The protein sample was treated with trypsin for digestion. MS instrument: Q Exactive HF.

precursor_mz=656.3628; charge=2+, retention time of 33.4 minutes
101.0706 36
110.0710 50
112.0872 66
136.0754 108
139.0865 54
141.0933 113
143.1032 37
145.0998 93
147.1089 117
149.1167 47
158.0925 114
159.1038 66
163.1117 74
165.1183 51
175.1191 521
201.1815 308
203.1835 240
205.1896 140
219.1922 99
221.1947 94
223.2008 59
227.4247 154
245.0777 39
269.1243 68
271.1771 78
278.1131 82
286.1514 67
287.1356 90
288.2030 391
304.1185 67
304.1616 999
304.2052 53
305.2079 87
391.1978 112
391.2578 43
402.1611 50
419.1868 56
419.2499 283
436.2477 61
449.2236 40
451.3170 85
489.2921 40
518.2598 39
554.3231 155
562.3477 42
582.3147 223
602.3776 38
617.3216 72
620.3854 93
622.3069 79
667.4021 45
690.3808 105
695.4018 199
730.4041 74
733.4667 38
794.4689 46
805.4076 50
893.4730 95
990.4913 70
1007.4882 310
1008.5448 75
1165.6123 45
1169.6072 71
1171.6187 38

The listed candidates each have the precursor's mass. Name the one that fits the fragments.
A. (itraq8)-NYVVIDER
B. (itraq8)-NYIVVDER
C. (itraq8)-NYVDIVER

Option B, (itraq8)-NYIVVDER.

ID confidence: 99%
Interpreted peaks: 112.0872: imm. R-NH3, 136.0754: imm. Y, 158.0925: y1-NH3, 175.1191: y1, 245.0777: internal-DE, 286.1514: y2-H2O, 287.1356: y2-NH3, 304.1616: y2, 391.2578: a1, 402.1611: y3-NH3, 419.1868: y3, 419.2499: b1, 518.2598: y4, 554.3231: a2, 582.3147: b2, 617.3216: y5, 667.4021: a3, 695.4018: b3, 730.4041: y6, 794.4689: b4, 893.4730: y7